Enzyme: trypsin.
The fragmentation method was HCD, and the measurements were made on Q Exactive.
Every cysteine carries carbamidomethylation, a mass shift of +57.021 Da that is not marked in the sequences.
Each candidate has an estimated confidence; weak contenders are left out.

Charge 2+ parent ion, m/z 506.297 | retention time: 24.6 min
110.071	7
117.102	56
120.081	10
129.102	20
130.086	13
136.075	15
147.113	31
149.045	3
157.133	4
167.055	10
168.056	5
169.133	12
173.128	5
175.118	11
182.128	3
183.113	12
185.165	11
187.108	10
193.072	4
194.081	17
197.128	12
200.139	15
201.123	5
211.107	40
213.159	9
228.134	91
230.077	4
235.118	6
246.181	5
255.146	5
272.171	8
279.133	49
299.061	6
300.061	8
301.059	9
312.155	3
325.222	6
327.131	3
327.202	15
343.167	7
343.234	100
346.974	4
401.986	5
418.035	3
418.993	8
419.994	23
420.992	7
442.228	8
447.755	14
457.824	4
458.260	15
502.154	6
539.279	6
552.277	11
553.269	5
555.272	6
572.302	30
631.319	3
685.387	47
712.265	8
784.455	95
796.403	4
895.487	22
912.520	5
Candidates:
1. VQVINDPVK, 99%
Mods: none | Formula: C45H78N12O14 | Matched intensity: 63% | Bond coverage: 8 of 8 | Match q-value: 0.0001 | Measured neutral mass: 1010.579 Da | Residues the ladder does not order: none
Annotated peaks:
110.071	7 (?)
117.102	56 (?)
120.081	10 (?)
129.102	20 (y1-18)
130.086	13 (y1-17)
136.075	15 (?)
147.113	31 (y1)
149.045	3 (?)
157.133	4 (?)
167.055	10 (?)
168.056	5 (?)
169.133	12 (int PV-28)
173.128	5 (?)
175.118	11 (?)
182.128	3 (?)
183.113	12 (?)
185.165	11 (int VI-28)
187.108	10 (?)
193.072	4 (?)
194.081	17 (?)
197.128	12 (int PV)
200.139	15 (a2)
201.123	5 (?)
211.107	40 (b2-17)
213.159	9 (int VI)
228.134	91 (b2)
230.077	4 (int ND)
235.118	6 (?)
246.181	5 (y2)
255.146	5 (?)
272.171	8 (?)
279.133	49 (?)
299.061	6 (?)
300.061	8 (?)
301.059	9 (?)
312.155	3 (int DPV)
325.222	6 (y3-18)
327.131	3 (int NDP)
327.202	15 (b3)
343.167	7 (?)
343.234	100 (y3)
346.974	4 (?)
401.986	5 (?)
418.035	3 (?)
418.993	8 (?)
419.994	23 (?)
420.992	7 (?)
442.228	8 (int VIND)
447.755	14 (y8-18^2)
457.824	4 (?)
458.260	15 (y4)
502.154	6 (?)
539.279	6 (?)
552.277	11 (?)
553.269	5 (?)
555.272	6 (y5-17)
572.302	30 (y5)
631.319	3 (?)
685.387	47 (y6)
712.265	8 (?)
784.455	95 (y7)
796.403	4 (?)
895.487	22 (y8-17)
912.520	5 (y8)